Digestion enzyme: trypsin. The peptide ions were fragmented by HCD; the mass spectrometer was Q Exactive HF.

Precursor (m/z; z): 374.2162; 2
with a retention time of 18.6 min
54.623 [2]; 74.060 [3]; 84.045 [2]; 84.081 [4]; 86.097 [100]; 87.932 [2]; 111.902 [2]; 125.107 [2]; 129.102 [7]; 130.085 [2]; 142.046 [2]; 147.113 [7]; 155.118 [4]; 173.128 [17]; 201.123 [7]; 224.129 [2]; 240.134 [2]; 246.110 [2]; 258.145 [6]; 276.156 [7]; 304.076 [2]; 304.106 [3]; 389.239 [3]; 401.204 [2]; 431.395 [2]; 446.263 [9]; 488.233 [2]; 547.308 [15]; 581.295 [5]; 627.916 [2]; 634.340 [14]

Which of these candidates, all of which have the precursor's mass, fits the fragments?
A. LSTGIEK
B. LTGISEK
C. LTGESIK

LSTGIEK, labeled A. Per candidate, the matched b and y ions number 7 for A, 3 for B and 4 for C.

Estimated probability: 99%
Annotated peaks:
147.113: y1 +K
276.156: y2 +E
389.239: y3 +I
446.263: y4 +G
547.308: y5 +T
634.340: y6 +S
201.123: b2 +LS
129.102: y1-H2O
130.085: y1-NH3
258.145: y2-H2O
173.128: a2
246.110: int(STG)
401.204: int(TGIE)
74.060: imm(T)
84.045: imm(E-H2O)
84.081: imm(K-NH3)
86.097: imm(L/I)